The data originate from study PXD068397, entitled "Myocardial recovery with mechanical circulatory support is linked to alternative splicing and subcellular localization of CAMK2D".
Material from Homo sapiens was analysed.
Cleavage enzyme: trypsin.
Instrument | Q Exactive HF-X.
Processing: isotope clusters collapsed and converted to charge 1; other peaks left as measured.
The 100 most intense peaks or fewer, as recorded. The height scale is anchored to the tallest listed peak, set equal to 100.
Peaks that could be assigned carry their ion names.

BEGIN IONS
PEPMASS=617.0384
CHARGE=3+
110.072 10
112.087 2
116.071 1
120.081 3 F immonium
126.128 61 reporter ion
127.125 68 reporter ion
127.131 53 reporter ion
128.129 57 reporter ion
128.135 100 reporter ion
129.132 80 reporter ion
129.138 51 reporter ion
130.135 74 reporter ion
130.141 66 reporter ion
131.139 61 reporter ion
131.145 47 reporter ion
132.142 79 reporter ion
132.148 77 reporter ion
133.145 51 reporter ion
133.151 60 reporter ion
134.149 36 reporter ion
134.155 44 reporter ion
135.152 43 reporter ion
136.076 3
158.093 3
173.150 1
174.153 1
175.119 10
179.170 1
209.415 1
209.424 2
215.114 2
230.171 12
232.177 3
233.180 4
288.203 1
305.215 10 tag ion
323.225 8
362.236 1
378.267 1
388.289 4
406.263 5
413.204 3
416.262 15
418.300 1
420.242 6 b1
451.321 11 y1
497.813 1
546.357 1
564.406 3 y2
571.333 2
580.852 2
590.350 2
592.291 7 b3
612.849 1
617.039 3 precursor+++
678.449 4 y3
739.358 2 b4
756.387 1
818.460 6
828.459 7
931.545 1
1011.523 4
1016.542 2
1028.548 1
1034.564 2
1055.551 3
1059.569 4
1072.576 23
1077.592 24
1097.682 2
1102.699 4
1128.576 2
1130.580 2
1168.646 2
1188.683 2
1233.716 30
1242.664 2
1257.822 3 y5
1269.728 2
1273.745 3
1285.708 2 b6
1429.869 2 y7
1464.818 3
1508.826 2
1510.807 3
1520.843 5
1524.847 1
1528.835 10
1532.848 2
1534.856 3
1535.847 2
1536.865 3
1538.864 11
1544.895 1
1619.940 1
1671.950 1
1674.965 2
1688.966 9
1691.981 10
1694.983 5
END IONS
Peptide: [TMTpro]-DGDFK[TMTpro]NLK[TMTpro]
Conf.: 90%
Mods: a TMTpro tag on the N-terminus, a TMTpro tag on K5 and a TMTpro tag on K8
Error: +0.4 ppm
Explained intensity: 79%
From protein: Decorin (DCN, P07585)
Protein positions: 98-105
Order taken from the database: G2-D3